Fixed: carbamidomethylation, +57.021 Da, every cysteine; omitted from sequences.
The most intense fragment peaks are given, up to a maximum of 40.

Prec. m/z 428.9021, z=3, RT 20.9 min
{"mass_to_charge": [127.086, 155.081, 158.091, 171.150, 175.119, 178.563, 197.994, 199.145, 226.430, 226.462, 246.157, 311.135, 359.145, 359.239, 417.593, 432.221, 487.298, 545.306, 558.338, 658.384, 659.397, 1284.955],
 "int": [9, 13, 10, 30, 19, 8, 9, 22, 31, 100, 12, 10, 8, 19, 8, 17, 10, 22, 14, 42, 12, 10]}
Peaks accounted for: y1 175.12 | y2 246.16 | y3 359.24 | y4 487.30 | y5 558.34 | b2 155.08 | y1-NH3 158.09 | a2 127.09
Plausible peptides:
* GPVGTVSEAQLAR | confident
Elemental formula: C54H93N17O19
Bond coverage: 6 of 12
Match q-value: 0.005
Measured neutral mass: 1283.684 Da
Residues the ladder does not order: G1-P2, V3-E8

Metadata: The biological source of the sample is Homo sapiens. Experimental condition: material: decellularized placental extracellular matrix. Cleavage enzyme: trypsin. The instrument was Orbitrap Exploris 480.